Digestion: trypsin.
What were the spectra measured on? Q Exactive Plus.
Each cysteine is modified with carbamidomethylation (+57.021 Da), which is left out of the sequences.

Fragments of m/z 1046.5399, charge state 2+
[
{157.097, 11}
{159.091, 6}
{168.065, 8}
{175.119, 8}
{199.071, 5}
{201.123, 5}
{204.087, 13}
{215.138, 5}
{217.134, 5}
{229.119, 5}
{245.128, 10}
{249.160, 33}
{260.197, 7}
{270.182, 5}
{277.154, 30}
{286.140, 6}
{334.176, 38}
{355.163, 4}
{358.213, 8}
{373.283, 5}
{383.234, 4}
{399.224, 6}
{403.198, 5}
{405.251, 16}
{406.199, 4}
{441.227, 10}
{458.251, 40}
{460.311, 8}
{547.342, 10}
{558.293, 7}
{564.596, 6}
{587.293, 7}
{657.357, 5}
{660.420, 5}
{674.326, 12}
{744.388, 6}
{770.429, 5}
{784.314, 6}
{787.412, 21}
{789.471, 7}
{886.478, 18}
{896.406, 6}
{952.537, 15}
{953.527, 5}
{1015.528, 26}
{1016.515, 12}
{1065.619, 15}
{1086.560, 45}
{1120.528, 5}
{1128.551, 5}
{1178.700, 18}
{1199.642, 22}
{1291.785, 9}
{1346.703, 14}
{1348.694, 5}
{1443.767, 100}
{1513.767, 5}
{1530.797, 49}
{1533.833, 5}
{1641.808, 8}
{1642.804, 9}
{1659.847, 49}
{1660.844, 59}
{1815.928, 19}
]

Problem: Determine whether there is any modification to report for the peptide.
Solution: The answer is no.

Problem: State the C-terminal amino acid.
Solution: Arginine (R).

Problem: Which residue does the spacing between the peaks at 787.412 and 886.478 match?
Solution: The match is valine (V): gap 99.066, residue mass 99.068.

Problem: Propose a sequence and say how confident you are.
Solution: YLGVESPFLAEVLSEPWR (near certain)

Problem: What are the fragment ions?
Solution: 157.097 is int. GV | 159.091 is imm W | 175.119 is y1 | 201.123 is int. LS | 217.134 is int. PF-CO | 229.119 is int. VE | 245.128 is int. PF | 249.160 is a2 | 270.182 is int. LGV | 277.154 is b2 | 286.140 is int. GVE | 334.176 is b3 | 358.213 is int. PFL | 399.224 is int. LGVE | 441.227 is y3-NH3 | 458.251 is y3 | 558.293 is int. PFLAE | 587.293 is y4 | 657.357 is int. PFLAEV | 674.326 is y5 | 787.412 is y6 | 886.478 is y7 | 1015.528 is y8 | 1086.560 is y9 | 1199.642 is y10 | 1346.703 is y11 | 1443.767 is y12 | 1513.767 is y13-NH3 | 1530.797 is y13 | 1642.804 is y14-NH3 | 1659.847 is y14 | 1660.844 is y14 iso1 | 1815.928 is y16

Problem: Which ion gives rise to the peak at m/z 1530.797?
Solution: The peak at m/z 1530.797 comes from y13, that is, the last 13 residues (SPFLAEVLSEPWR), charge 1+.

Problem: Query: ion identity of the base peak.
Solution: That's y12 at m/z 1443.767, in other words the last 12 residues (PFLAEVLSEPWR), charge 1+.

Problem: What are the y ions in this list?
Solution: y1, y3, y4, y5, y6, y7, y8, y9, y10, y11, y12, y13, y14 and y16.